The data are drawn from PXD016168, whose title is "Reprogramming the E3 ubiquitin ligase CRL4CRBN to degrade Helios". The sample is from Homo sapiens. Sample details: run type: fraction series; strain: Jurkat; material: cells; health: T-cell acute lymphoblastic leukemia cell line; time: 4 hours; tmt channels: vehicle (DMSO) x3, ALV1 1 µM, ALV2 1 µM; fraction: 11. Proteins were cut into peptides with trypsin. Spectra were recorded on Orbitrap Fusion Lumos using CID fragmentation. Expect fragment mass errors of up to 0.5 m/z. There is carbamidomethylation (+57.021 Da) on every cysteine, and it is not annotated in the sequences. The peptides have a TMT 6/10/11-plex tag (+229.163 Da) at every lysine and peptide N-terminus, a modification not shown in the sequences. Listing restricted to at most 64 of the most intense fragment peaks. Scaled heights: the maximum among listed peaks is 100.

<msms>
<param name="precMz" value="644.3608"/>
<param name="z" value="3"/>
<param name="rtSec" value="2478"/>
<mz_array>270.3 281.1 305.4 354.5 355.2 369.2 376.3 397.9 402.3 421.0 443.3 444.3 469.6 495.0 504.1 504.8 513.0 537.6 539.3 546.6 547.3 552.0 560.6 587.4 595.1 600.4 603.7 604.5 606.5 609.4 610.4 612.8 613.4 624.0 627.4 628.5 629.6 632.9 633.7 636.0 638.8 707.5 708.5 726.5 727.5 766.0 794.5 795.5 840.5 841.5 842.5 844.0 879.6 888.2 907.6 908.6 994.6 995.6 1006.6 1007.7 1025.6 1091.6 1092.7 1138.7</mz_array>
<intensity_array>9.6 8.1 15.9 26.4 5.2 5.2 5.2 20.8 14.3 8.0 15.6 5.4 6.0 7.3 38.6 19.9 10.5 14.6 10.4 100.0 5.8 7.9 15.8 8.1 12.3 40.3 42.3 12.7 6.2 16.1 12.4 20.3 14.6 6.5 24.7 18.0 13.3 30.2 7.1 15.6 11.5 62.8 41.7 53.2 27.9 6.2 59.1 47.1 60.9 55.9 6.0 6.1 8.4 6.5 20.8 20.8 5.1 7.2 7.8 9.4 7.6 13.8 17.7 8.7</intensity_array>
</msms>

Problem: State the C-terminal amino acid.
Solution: Arginine (R)

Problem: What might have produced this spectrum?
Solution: VNPSVNPSISPAHGVAR (confidence 0.99)

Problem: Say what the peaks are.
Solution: [(402.3, "y4"), (539.3, "y5"), (270.3, "y5(2+)"), (610.4, "y6"), (707.5, "y7"), (354.5, "y7(2+)"), (794.5, "y8"), (397.9, "y8(2+)"), (907.6, "y9"), (994.6, "y10"), (1091.6, "y11"), (546.6, "y11(2+)"), (603.7, "y12(2+)"), (443.3, "b2"), (627.4, "b4"), (726.5, "b5"), (840.5, "b6"), (421.0, "b6(2+)"), (513.0, "b8(2+)"), (612.8, "b10(2+)"), (609.4, "b4-H2O"), (1006.6, "b8-H2O"), (504.1, "b8-H2O(2+)"), (560.6, "b9-H2O(2+)"), (638.8, "precursor-H2O(3+)"), (444.3, "b2 isotope"), (727.5, "b5 isotope")]

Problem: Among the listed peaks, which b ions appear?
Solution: b2, b4, b5, b6, b8 and b10.

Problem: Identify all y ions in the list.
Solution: y4, y5, y6, y7, y8, y9, y10, y11 and y12.